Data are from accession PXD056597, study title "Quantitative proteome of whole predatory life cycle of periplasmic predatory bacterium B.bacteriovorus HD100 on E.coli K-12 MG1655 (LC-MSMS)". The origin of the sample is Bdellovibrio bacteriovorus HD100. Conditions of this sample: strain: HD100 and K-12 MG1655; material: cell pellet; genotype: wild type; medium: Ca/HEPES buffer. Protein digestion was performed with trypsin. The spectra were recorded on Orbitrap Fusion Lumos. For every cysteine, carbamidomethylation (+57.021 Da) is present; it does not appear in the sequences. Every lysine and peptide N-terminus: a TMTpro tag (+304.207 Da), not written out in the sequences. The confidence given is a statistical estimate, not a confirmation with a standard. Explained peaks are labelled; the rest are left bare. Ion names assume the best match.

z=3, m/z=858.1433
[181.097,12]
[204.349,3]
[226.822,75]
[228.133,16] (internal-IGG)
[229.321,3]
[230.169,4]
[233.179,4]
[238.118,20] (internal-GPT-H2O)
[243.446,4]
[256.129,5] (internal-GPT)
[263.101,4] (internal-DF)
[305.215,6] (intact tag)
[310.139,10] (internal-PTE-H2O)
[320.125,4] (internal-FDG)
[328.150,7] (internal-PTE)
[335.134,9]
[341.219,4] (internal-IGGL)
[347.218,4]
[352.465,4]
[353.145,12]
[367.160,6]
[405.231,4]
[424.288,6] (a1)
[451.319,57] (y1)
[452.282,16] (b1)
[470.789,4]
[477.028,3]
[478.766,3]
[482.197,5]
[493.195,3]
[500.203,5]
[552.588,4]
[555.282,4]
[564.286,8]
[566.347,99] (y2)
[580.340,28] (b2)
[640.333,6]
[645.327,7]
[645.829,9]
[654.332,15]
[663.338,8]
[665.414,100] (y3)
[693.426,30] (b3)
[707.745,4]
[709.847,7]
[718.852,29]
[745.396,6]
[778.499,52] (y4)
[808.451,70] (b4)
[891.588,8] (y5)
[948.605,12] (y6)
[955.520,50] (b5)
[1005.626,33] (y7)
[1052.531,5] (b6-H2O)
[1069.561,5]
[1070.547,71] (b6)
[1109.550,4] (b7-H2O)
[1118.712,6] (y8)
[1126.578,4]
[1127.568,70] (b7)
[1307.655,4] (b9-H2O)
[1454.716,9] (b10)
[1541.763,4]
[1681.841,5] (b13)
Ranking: {"FQLDFDGPTEIGGLLVDK": "99%"}
PTMs: only the fixed ones; Molecular formula: C106[13C]14H188N22[15N]4O35; Mass error: -0.0 ppm; Cleavages seen: 15 of 17; Observed mass: 2571.408 Da; Residues whose order the peaks leave open: P8-E10